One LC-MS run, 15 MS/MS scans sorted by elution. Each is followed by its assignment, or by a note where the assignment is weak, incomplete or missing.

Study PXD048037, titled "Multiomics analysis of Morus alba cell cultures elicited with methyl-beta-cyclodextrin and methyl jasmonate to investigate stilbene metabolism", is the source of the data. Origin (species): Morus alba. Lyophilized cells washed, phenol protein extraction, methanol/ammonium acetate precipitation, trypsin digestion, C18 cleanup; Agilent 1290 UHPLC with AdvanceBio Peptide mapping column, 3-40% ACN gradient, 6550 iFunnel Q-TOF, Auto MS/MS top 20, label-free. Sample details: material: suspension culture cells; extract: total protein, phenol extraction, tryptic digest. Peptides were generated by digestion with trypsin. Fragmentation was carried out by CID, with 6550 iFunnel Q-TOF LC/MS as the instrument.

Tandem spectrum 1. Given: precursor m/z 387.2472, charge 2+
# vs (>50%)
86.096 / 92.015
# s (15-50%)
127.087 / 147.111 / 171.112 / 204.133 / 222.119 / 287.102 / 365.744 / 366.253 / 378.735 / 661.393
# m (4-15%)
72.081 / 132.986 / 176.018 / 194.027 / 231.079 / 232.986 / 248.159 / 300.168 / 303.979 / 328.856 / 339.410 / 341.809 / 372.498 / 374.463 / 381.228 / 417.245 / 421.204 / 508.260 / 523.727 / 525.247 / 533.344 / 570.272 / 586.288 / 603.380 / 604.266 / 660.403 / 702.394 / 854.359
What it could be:
1. LGAK[+43.0058]LTK: 0.85
Order not shown by the fragments: A3-L5
Peak annotations:
86.096 → Imm-L/I
147.111 → y1
171.112 → b2
248.159 → y2
300.168 → GAK[+43.0058] internal
378.735 → precursor-NH3++
603.380 → y5
660.403 → y6

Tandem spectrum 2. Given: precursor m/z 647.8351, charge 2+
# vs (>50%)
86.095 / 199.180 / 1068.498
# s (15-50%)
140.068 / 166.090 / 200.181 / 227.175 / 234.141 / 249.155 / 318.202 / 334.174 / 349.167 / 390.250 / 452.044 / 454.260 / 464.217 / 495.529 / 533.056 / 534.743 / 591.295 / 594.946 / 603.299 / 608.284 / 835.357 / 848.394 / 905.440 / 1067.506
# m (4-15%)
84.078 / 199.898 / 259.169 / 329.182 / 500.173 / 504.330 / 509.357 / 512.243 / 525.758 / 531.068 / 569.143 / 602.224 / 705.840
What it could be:
1. IIYGGSVNAAN[+0.9840]SK: 0.90
2. IIYGGSVN[+0.9840]AANSK: 0.05
Order not shown by the fragments: G5-A10, S12-K13
Peak annotations (top candidate):
86.095 → Imm-L/I
199.180 → a2
227.175 → b2
234.141 → y2
334.174 → IYG internal
349.167 → y3
534.743 → y11++
591.295 → y12++
848.394 → y9
905.440 → y10
1068.498 → y11

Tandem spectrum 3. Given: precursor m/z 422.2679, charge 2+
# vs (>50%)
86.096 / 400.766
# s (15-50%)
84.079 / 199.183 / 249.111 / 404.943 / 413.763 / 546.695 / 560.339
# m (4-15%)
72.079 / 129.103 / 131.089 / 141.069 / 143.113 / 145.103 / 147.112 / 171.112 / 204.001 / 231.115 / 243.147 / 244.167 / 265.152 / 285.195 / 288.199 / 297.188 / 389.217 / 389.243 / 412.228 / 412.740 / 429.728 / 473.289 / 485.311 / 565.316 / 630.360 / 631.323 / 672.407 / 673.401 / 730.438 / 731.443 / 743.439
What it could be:
1. LGIK[+43.0058]IEK: 0.35
2. IGLK[+43.0058]LEK: 0.35
Peak annotations (top candidate):
86.096 → Imm-L/I
129.103 → y1-H2O
147.112 → y1
171.112 → b2
389.243 → y3
413.763 → precursor-NH3++
560.339 → y4
730.438 → y6

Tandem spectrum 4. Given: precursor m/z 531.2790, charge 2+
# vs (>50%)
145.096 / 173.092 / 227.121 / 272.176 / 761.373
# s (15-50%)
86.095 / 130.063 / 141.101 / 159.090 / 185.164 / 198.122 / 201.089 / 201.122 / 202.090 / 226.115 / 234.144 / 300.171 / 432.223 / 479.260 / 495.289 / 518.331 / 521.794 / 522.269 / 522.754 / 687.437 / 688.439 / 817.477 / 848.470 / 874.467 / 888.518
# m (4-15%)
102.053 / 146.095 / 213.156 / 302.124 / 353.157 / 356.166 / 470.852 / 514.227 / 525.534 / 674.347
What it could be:
1. WISELQER with an M+1 precursor: 0.95
Order not shown by the fragments: E4-L5, Q6-R8
Peak annotations:
86.095 → Imm-L/I
159.090 → Imm-W
272.176 → a2
300.171 → b2
432.223 → y3
522.269 → precursor-NH3++
674.347 → y5
761.373 → y6
874.467 → y7

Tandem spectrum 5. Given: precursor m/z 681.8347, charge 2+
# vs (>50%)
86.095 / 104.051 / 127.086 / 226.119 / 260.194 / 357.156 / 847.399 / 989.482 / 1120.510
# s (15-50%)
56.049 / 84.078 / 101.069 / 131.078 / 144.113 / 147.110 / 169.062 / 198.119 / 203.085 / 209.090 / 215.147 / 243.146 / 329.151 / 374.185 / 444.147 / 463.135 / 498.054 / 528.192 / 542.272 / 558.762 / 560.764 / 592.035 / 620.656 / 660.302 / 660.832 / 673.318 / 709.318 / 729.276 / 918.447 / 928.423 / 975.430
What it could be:
1. K[+43.0058]AMAADDIDEIK: 0.90
Order not shown by the fragments: K1-A2, D6-E10
Peak annotations:
86.095 → Imm-L/I
104.051 → Imm-M
144.113 → a1
147.110 → y1
203.085 → AM internal
215.147 → a2
226.119 → b2-NH3
243.146 → b2
260.194 → y2
357.156 → b3-NH3
374.185 → b3
560.764 → y10++
673.318 → precursor-NH3++
729.276 → b7-NH3
847.399 → y7
918.447 → y8
989.482 → y9
1120.510 → y10

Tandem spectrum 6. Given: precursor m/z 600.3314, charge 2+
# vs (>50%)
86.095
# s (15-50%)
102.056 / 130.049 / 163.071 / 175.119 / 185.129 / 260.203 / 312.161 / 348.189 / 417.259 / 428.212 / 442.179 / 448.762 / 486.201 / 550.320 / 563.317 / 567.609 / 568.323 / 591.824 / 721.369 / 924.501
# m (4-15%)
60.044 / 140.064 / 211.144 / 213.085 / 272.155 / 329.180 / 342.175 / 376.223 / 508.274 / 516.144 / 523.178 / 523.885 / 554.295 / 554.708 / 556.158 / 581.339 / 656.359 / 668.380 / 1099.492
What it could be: no peptide assigned

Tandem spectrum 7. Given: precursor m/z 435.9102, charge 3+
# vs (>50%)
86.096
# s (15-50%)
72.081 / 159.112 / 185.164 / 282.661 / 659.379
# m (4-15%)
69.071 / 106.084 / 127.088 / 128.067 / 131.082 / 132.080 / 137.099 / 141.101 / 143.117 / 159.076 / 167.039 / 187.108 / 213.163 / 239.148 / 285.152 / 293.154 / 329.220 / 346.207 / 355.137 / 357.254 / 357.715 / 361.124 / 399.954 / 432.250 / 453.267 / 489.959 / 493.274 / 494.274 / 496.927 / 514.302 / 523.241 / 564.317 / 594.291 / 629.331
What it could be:
1. ASIEK[+43.0058]GIAFAQK: 0.85
Order not shown by the fragments: A1-S2, I3-E4, K5-G6, A10-K12
Peak annotations:
86.096 → Imm-L/I
131.082 → a2
159.076 → b2
282.661 → y5++
346.207 → y3
453.267 → y8++
493.274 → y4
564.317 → y5
629.331 → b6

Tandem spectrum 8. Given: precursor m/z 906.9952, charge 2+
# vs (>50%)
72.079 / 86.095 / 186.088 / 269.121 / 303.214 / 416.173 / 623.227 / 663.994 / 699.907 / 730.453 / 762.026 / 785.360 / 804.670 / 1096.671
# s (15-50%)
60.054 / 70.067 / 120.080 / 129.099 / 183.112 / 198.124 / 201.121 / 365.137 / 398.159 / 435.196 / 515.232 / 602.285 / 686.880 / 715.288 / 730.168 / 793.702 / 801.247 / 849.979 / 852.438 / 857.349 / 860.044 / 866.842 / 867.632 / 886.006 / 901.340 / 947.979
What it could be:
1. [+43.0058]-AATEVSDGPVLSLINKR: 0.40
Peak annotations:
70.067 → Imm-P
72.079 → Imm-V
86.095 → Imm-L/I
186.088 → b2
269.121 → b3-H2O
303.214 → y2
416.173 → b4
602.285 → b6
730.453 → y6
849.979 → y16++
1096.671 → y10

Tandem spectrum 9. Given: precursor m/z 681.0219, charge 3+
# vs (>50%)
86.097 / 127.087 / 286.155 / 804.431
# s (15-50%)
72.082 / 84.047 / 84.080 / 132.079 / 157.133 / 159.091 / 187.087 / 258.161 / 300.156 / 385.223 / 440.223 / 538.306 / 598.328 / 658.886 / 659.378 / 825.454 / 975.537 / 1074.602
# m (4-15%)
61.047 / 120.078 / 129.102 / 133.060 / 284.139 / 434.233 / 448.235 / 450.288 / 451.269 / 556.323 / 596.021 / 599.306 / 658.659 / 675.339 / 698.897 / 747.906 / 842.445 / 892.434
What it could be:
1. LADFGVQGADAK[+43.0058]NIFYLR: 0.35
Peak annotations:
72.082 → Imm-V
86.097 → Imm-L/I
157.133 → a2
300.156 → b3
434.233 → y3-NH3
451.269 → y3
598.328 → y4
675.339 → precursor-NH3+++
825.454 → y6

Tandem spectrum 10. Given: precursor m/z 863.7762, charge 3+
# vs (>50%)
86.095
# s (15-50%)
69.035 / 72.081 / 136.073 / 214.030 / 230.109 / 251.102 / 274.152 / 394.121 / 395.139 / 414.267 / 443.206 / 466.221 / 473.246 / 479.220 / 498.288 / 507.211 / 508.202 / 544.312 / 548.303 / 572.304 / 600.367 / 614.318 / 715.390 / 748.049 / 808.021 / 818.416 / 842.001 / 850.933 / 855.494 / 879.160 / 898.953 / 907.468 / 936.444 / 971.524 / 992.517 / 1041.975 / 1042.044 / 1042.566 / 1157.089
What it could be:
1. YDDIVGILETDDVK[+43.0058]DLKPLNDR: 0.35
Peak annotations:
72.081 → Imm-V
86.095 → Imm-L/I
136.073 → Imm-Y
251.102 → a2
394.121 → b3
507.211 → b4
614.318 → y5
850.933 → y14++
855.494 → y7
898.953 → y15-NH3++
907.468 → y15++
992.517 → y17++
1042.044 → y18++

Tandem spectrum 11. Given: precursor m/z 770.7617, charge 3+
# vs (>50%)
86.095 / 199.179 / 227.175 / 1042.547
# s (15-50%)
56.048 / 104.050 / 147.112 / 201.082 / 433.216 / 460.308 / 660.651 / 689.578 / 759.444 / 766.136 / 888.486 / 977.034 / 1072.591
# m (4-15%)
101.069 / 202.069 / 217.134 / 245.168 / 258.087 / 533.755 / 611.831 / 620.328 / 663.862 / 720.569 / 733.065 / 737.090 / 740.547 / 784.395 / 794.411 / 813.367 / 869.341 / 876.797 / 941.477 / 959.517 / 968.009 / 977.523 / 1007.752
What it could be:
1. LIMGSVSNHVISLAECPVTIVK: 0.90
Order not shown by the fragments: G4-S12, C16-V18, T19-V21
Peak annotations:
86.095 → Imm-L/I
104.050 → Imm-M
147.112 → y1
199.179 → a2
227.175 → b2
460.308 → y4
733.065 → y21+++
759.444 → y7
784.395 → b8-H2O
888.486 → y8
959.517 → y9
968.009 → y19-H2O++
977.034 → y19++
1042.547 → y20++
1072.591 → y10

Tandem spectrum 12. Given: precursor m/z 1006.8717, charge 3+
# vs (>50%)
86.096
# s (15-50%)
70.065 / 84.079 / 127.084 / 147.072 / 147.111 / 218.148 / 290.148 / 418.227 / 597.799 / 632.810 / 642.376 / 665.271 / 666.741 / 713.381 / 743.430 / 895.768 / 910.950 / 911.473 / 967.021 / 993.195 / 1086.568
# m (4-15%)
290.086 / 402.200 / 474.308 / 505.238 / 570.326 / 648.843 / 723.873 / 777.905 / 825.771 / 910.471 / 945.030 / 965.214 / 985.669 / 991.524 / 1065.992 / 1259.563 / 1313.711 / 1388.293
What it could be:
1. EC[+57.0215]VALLLEHGAAVTLQNLDGK[+43.0058]TPIDVAK: 0.35
Peak annotations:
70.065 → Imm-P
86.096 → Imm-L/I
147.111 → y1
218.148 → y2
290.086 → b2
632.810 → b12++
642.376 → y6
648.843 → y12-NH3++
723.873 → b14-H2O++
743.430 → y7
910.471 → b17++
967.021 → b18++
1086.568 → y10
1313.711 → y12

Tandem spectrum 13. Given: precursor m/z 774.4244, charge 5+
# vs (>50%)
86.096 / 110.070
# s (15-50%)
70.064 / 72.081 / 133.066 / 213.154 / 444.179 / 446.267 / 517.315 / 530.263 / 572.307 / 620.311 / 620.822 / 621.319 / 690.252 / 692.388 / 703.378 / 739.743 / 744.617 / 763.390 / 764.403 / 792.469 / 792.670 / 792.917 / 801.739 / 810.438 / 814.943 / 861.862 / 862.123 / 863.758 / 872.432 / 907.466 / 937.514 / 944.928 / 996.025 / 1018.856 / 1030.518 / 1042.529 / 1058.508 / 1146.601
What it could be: unknown

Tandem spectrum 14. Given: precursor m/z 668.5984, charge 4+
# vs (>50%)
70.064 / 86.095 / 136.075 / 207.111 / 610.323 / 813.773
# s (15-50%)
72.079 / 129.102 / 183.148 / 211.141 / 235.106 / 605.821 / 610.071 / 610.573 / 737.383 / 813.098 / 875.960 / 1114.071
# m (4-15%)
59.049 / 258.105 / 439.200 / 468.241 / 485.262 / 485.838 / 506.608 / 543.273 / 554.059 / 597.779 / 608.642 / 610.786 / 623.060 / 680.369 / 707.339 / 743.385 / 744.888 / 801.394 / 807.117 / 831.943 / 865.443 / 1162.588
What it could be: unknown

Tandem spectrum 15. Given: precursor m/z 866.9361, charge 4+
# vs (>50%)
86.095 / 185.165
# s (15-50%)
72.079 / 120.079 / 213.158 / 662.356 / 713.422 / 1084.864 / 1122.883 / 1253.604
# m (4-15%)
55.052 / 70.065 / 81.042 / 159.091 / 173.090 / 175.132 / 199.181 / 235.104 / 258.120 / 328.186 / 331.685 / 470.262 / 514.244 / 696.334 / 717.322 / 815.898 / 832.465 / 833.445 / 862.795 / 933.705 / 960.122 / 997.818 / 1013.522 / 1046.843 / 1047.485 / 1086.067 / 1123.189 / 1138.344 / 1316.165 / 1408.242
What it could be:
1. VLDFLSFHPESMLTFAWLFDDVGIPINYR plus a sodium ion in place of a proton (+21.982 Da), site not determined: 0.40
Peak annotations:
70.065 → Imm-P
72.079 → Imm-V
86.095 → Imm-L/I
120.079 → Imm-F
159.091 → Imm-W
185.165 → a2
213.158 → b2
328.186 → b3
331.685 → y5++
662.356 → y5
832.465 → y7
1084.864 → y27+++
1086.067 → y18++
1253.604 → y21++